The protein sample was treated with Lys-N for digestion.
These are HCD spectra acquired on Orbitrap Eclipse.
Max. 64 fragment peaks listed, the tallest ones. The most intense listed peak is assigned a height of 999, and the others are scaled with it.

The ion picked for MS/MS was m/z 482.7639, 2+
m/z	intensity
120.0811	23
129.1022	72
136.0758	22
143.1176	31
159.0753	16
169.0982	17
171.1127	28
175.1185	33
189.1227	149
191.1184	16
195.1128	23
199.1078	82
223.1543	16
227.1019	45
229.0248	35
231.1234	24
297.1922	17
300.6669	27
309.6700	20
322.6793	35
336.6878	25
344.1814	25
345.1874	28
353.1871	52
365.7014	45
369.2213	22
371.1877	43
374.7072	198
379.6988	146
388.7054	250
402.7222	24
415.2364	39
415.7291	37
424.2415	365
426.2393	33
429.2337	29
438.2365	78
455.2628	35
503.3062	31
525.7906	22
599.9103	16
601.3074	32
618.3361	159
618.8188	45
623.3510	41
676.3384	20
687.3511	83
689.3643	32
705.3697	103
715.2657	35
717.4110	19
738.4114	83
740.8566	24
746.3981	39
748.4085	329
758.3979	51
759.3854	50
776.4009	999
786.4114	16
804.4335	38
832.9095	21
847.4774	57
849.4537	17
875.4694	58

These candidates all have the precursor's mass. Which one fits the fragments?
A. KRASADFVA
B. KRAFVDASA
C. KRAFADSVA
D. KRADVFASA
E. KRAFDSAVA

The peptide is KRAFDSAVA (E).

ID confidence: near certain
Fragment ions: {"b(7)": 776.40, "a(7)": 748.41, "b(7)(2+)": 388.71, "b(5)": 618.34, "y(2)": 189.12, "b(7)-H2O(2+)": 379.70, "b(6)": 705.37, "b(6)-H2O": 687.35, "b(8)(2+)": 438.24, "b(8)": 875.47, "a(8)": 847.48, "b(6)(2+)": 353.19, "b(7)-H2O": 758.40, "b(5)-NH3": 601.31, "b(4)": 503.31, "b(8)-H2O(2+)": 429.23, "y(2)-H2O": 171.11, "b(5)-H2O(2+)": 300.67, "b(6)-H2O(2+)": 344.18, "Imm-F": 120.08, "b(5)(2+)": 309.67, "int. SA": 159.08}